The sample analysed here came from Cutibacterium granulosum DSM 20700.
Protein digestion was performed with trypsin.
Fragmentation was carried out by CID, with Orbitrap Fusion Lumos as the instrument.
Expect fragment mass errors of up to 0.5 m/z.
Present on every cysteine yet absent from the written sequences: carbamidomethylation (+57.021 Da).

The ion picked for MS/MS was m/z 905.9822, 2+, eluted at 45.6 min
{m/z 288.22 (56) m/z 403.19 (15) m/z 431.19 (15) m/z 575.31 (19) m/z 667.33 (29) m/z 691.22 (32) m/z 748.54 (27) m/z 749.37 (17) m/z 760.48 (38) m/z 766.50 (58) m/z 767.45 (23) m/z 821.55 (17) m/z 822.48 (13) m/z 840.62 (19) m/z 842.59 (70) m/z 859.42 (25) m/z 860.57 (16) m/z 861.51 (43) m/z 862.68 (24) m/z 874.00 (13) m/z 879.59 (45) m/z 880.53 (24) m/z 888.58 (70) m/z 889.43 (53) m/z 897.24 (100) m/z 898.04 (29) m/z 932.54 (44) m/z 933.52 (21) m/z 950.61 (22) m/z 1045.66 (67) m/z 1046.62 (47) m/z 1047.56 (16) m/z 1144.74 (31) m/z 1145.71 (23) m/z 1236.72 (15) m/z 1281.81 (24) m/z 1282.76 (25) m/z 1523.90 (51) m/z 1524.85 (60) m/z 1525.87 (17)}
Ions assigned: 748.54 -> b(8)-H2O | 766.50 -> b(8) | 767.45 -> b(8) 13C | 842.59 -> y(7)-H2O | 897.24 -> prec-H2O^2 | 1045.66 -> y(10) | 1046.62 -> y(10) 13C
Assignment: GVNLAPITAGGMQQAQVR
Match probability: 0.60